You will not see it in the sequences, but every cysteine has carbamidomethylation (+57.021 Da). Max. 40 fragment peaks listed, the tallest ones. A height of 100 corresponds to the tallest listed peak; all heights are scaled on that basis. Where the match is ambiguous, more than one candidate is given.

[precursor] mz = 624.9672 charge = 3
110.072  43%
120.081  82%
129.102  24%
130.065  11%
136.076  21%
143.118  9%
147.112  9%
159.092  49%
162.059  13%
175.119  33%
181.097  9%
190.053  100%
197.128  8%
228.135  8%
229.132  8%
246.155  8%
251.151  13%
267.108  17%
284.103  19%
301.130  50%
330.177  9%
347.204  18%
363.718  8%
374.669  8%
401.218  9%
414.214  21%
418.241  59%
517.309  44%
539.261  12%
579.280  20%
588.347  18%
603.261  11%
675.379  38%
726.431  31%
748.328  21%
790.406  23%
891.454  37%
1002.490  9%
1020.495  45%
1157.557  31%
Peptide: (ac)-M(ox)WNLLHETDSAVATAR (99%)
Calculated mass: 1871.8836 Da | Precursor mass error: -2.0 ppm | Explained intensity: 74% | Backbone bonds with an ion: 13 of 15 | From protein: Glutamate carboxypeptidase 2 (FOLH1, Q04609) | Position in protein: 1-16 | Species: Homo sapiens | Precursor neutral mass: 1871.880 Da
Marked peaks: 110.072 immonium H; 159.092 immonium W; 162.059 a1; 175.119 y1; 190.053 b1; 228.135 int NL; 229.132 y2-17; 246.155 y2; 251.151 int LH; 267.108 int HE; 301.130 int WN; 330.177 y3-17; 347.204 y3; 401.218 y4-17; 414.214 int WNL; 418.241 y4; 517.309 y5; 539.261 b4-64; 579.280 y11^2; 588.347 y6; 603.261 b4; 675.379 y7; 790.406 y8; 891.454 y9; 1002.490 y10-18; 1020.495 y10; 1157.557 y11

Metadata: Species: Homo sapiens. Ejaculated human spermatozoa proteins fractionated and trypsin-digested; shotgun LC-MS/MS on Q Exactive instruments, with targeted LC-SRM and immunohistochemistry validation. The sample: material: ejaculated spermatozoa. The proteins underwent trypsin digestion. Peptide fragmentation: HCD.